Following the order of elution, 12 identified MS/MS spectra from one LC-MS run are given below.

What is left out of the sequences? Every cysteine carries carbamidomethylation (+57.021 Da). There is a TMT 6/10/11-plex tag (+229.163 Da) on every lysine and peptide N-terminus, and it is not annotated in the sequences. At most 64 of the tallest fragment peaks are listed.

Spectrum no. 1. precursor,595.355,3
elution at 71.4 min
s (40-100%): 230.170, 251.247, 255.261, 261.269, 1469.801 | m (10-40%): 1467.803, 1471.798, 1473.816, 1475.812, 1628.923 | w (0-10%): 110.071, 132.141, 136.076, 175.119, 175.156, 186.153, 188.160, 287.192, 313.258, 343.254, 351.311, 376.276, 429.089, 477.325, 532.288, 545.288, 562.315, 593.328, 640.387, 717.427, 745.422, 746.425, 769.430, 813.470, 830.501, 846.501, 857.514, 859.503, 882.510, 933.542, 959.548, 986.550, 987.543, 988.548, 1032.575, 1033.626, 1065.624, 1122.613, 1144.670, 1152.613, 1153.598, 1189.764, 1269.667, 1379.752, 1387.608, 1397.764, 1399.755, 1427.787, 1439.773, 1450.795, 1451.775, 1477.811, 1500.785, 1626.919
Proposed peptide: GGSGGKLEYTK [0.90]
Theoretical neutral mass: 1783.0448 Da
Cleavages seen: 7 of 10
Order taken from the database: G2-G5
Identified fragments: 136.076: Imm-Y, 230.170: cleaved tag, 287.192: b1, 376.276: y1, 477.325: y2, 545.288: b5, 640.387: y3, 769.430: y4, 882.510: y5, 1144.670: b8

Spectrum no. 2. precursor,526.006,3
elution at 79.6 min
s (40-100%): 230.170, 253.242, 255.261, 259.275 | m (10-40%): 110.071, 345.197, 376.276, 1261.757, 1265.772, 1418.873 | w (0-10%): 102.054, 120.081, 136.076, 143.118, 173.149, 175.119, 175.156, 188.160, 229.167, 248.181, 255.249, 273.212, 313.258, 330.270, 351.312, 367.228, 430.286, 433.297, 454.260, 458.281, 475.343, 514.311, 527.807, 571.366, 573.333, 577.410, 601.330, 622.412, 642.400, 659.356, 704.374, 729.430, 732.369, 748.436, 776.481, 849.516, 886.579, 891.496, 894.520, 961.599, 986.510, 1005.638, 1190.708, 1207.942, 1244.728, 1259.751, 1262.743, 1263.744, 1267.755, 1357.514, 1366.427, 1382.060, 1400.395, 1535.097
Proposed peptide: DILASNKK [0.90]
Theoretical neutral mass: 1574.9964 Da
Cleavages seen: 6 of 7
Protein match: Kinesin-like protein (MGAL_10B032452, A0A8B6EJE5)
Location: 635-642
Organism: Mytilus galloprovincialis
Order taken from the database: N6-K7
Identified fragments: 230.170: cleaved tag, 345.197: b1, 376.276: y1, 430.286: a2, 458.281: b2, 571.366: b3, 642.400: b4, 729.430: b5, 1005.638: y5

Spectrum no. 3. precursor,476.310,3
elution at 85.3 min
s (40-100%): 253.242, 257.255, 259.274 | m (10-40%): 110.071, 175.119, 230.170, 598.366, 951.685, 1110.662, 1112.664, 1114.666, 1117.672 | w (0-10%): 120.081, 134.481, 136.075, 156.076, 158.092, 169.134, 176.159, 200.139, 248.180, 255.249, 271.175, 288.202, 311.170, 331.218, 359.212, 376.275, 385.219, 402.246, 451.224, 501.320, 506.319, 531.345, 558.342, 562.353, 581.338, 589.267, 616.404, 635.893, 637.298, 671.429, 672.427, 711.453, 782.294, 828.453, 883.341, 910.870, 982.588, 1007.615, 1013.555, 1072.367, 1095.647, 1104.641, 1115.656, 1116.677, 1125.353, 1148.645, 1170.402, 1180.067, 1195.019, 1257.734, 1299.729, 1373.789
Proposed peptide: EKLPVNIR [0.99]
Theoretical neutral mass: 1425.9073 Da
Cleavages seen: 6 of 7
Order taken from the database: P4-V5
Identified fragments: 158.092: y1-17, 175.119: y1, 230.170: cleaved tag, 271.175: y2-17, 288.202: y2, 331.218: a1, 359.212: b1, 385.219: y3-17, 402.246: y3, 581.338: y5-17, 598.366: y5, 711.453: y6

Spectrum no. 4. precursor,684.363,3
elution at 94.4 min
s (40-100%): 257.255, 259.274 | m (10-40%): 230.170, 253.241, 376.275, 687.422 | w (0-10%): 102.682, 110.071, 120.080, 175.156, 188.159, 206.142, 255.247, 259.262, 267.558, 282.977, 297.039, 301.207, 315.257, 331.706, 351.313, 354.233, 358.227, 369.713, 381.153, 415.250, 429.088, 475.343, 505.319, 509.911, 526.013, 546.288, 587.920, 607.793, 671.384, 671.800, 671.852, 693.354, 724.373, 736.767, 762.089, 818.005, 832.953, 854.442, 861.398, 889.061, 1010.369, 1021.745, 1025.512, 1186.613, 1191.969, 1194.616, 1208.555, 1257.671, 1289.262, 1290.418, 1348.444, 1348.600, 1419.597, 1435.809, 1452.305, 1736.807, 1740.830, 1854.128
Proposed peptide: ANMFTAGNGDRPDVK [0.90]
Theoretical neutral mass: 2050.0672 Da
Cleavages seen: 9 of 14
Protein match: Collagen, type VI, alpha (MGAL_10B022863, A0A8B6H779)
Location: 4497-4511
Organism: Mytilus galloprovincialis
Order taken from the database: A6-D10, P12-D13
Identified fragments: 120.080: Imm-F, 230.170: cleaved tag, 301.207: b1, 376.275: y1, 415.250: b2, 475.343: y2, 546.288: b3, 687.422: y4, 693.354: b4, 1208.555: b10, 1257.671: y10

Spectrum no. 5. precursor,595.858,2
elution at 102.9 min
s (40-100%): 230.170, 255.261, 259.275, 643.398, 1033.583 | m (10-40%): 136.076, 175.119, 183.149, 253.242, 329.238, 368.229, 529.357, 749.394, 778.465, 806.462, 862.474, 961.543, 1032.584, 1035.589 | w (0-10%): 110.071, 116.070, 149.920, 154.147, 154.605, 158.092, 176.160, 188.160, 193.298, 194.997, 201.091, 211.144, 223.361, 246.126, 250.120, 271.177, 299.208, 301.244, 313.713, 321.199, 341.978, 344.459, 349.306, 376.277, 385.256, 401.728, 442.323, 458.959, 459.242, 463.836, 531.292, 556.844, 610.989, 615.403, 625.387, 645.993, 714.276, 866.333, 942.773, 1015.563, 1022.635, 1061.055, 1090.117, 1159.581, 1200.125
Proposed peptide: VLSNYPIR [0.99]
Theoretical neutral mass: 1189.7022 Da
Cleavages seen: 6 of 7
Protein match: fumarate hydratase (MGAL_10B058932, A0A8B6CSE8)
Location: 13-20
Organism: Mytilus galloprovincialis
Order taken from the database: P6-I7
Identified fragments: 136.076: Imm-Y, 158.092: y1-17, 175.119: y1, 230.170: cleaved tag, 271.177: y2-17, 301.244: a1, 329.238: b1, 368.229: y3-17, 385.256: y3, 442.323: b2, 529.357: b3, 531.292: y4-17, 615.403: a4, 625.387: b4-18, 643.398: b4, 749.394: y6, 778.465: a5, 806.462: b5, 862.474: y7

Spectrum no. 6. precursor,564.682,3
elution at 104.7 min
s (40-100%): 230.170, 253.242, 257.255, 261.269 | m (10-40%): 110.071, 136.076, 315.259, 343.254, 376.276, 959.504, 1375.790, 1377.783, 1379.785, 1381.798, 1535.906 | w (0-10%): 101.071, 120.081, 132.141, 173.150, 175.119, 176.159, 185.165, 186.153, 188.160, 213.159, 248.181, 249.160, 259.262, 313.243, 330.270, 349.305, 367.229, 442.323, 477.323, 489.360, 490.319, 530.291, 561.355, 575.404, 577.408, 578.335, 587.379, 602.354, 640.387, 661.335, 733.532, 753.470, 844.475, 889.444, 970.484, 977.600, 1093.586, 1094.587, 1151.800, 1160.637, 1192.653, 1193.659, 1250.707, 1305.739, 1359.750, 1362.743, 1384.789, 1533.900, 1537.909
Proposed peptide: LVCLEDKK [0.90]
Theoretical neutral mass: 1691.0260 Da
Cleavages seen: 7 of 7
Protein match: Uncharacterized protein (MGAL_10B054315, A0A8B6H5A1)
Location: 89-96
Organism: Mytilus galloprovincialis
Order taken from the database: none
Identified fragments: 230.170: cleaved tag, 315.259: a1, 343.254: b1, 376.276: y1, 442.323: b2, 602.354: b3, 733.532: y2, 844.475: b5, 959.504: b6, 977.600: y4, 1250.707: y6

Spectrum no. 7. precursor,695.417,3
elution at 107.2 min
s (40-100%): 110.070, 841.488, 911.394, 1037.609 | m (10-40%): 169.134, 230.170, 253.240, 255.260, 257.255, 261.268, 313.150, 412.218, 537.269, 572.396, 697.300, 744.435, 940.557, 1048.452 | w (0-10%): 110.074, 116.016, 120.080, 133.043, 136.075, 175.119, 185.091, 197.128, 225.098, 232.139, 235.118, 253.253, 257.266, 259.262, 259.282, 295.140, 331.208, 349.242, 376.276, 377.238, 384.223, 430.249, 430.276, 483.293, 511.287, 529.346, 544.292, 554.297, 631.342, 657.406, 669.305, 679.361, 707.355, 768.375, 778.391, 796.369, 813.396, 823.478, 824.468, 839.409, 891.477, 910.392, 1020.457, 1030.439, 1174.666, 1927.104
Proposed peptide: AENYAITYKPVK [0.90]
Theoretical neutral mass: 2083.2286 Da
Cleavages seen: 7 of 11
Protein match: Hydrocephalus-inducing protein (MGAL_10B001157, A0A8B6GDL3)
Location: 1869-1880
Organism: Mytilus galloprovincialis
Order taken from the database: A1-E2, T7-K9, P10-V11
Identified fragments: 136.075: Imm-Y, 230.170: cleaved tag, 376.276: y1, 430.249: b2, 544.292: b3, 572.396: y3, 679.361: a4, 707.355: b4, 778.391: b5, 891.477: b6
Likely co-fragmented peptide: FCCVDHPVPSQVVVGR, 3+, precursor 695.69. Ions: 175.119: y1, 232.139: y2, 331.208: y3, 430.276: y4, 529.346: y5, 537.269: b2, 657.406: y6, 697.300: b3, 744.435: y7, 796.369: b4, 841.488: y8, 911.394: b5, 940.557: y9, 1037.609: y10, 1048.452: b6, 1174.666: y11

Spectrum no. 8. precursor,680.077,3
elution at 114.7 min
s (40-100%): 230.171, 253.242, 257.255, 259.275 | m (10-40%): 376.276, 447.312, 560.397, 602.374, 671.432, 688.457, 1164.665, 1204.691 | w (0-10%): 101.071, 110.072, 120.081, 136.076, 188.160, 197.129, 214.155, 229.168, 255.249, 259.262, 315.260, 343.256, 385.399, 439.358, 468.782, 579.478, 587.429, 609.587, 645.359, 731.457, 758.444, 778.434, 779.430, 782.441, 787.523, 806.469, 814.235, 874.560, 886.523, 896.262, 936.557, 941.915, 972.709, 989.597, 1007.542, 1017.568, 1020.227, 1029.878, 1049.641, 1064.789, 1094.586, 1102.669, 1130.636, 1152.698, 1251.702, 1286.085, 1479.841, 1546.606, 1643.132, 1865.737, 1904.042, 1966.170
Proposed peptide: KYADIDSVQIAK [0.99]
Theoretical neutral mass: 2037.2079 Da
Cleavages seen: 9 of 11
Protein match: Thioredoxin domain-containing protein (AM593_05563, A0A409V6J6)
Location: 4-15
Organism: Mytilus galloprovincialis
Order taken from the database: Y2-D4
Identified fragments: 101.071: Imm-Q, 136.076: Imm-Y, 230.171: cleaved tag, 376.276: y1, 447.312: y2, 468.782: b4^2, 560.397: y3, 587.429: b1, 671.432: y4-17, 688.457: y4, 787.523: y5, 874.560: y6, 936.557: b4, 1049.641: b5, 1102.669: y8, 1164.665: b6, 1251.702: b7

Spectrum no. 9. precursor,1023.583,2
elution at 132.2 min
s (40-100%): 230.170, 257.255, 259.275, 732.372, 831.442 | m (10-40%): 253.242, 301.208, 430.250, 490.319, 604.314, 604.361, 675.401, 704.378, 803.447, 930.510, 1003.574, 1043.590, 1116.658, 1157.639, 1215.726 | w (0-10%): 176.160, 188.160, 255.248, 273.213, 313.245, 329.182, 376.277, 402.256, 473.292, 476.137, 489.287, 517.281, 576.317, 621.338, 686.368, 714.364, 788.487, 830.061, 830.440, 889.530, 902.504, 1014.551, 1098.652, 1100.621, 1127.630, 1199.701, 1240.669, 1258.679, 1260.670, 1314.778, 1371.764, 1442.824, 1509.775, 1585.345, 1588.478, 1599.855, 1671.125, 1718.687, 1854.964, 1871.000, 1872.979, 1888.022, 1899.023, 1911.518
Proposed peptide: AESSQVVLNTLANNK [0.99]
Theoretical neutral mass: 2045.1523 Da
Cleavages seen: 14 of 14
Protein match: Galectin (MGAL_10B059578, A0A8B6BXH8)
Location: 61-75
Organism: Mytilus galloprovincialis
Order taken from the database: none
Identified fragments: 230.170: cleaved tag, 273.213: a1, 301.208: b1, 329.182: internal-LNT, 376.277: y1, 402.256: a2, 430.250: b2, 473.292: y2-17, 489.287: a3, 490.319: y2, 517.281: b3, 576.317: a4, 604.314: b4, 604.361: y3, 675.401: y4, 704.378: a5, 714.364: b5-18, 732.372: b5, 788.487: y5, 803.447: a6, 831.442: b6, 889.530: y6, 930.510: b7, 1003.574: y7, 1043.590: b8, 1098.652: y8-18, 1116.658: y8, 1157.639: b9, 1215.726: y9, 1240.669: b10-18, 1258.679: b10, 1371.764: b11

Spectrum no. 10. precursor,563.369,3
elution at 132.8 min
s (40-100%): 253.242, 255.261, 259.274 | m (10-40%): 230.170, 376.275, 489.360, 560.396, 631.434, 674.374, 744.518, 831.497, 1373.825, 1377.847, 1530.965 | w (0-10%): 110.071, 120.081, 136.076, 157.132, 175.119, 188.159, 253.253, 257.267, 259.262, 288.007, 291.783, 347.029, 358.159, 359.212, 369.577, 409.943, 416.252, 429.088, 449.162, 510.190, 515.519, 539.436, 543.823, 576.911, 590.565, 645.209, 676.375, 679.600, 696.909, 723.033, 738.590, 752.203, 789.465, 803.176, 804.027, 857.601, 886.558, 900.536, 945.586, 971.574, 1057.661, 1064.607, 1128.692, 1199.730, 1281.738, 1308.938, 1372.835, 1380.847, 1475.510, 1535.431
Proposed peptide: EKDILAALK [0.99]
Theoretical neutral mass: 1687.0852 Da
Cleavages seen: 7 of 8
Protein match: STE20-like kinase (MGAL_10B065022, A0A8B6CCH4)
Location: 61-69
Organism: Mytilus galloprovincialis
Order taken from the database: K2-D3
Identified fragments: 230.170: cleaved tag, 359.212: b1, 376.275: y1, 416.252: b3^2, 489.360: y2, 560.396: y3, 631.434: y4, 744.518: y5, 831.497: b3, 857.601: y6, 1057.661: b5, 1128.692: b6, 1199.730: b7

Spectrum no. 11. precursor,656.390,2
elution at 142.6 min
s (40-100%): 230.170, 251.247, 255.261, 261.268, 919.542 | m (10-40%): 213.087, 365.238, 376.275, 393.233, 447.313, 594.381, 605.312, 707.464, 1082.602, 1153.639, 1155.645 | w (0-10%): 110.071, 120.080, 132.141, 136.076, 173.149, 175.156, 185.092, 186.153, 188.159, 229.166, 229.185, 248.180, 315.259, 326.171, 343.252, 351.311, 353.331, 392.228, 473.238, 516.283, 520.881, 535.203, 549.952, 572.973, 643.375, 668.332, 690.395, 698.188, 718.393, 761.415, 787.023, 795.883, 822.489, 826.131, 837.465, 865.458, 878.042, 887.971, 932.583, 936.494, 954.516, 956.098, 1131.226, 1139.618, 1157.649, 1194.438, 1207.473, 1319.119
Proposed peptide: YPDLFAK [0.98]
Theoretical neutral mass: 1310.7640 Da
Cleavages seen: 6 of 6
Order taken from the database: none
Identified fragments: 120.080: Imm-F, 136.076: Imm-Y, 230.170: cleaved tag, 326.171: internal-PDL, 365.238: a1, 376.275: y1, 393.233: b1, 447.313: y2, 473.238: internal-PDLF, 594.381: y3, 605.312: b3, 707.464: y4, 718.393: b4, 822.489: y5, 837.465: a5, 865.458: b5, 919.542: y6, 936.494: b6

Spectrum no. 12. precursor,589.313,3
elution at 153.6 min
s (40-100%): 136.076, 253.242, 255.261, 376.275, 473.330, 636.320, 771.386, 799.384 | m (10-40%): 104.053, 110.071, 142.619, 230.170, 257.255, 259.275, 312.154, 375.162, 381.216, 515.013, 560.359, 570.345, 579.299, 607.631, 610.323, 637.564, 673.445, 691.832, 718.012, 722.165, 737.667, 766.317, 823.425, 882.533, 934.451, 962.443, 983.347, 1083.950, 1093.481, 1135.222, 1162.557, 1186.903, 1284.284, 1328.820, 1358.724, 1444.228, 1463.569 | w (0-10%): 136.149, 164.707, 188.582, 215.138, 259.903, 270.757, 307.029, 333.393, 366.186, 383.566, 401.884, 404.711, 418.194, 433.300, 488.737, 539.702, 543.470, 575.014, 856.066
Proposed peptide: FSDGYYMLSPK [0.99]
Theoretical neutral mass: 1764.9162 Da
Cleavages seen: 8 of 10
Protein match: Uncharacterized protein (MGAL_10B026612, A0A8B6GEI5)
Location: 406-416
Organism: Mytilus galloprovincialis
Order taken from the database: F1-D3
Identified fragments: 104.053: Imm-M, 136.076: Imm-Y, 230.170: cleaved tag, 376.275: y1, 473.330: y2, 560.359: y3, 579.299: b3, 636.320: b4, 673.445: y4, 771.386: a5, 799.384: b5, 934.451: a6, 962.443: b6, 1093.481: b7

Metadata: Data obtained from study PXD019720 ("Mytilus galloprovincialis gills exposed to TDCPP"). The biological material was derived from Mytilus galloprovincialis. Enzyme: trypsin. Acquisition instrument: LTQ Orbitrap Elite.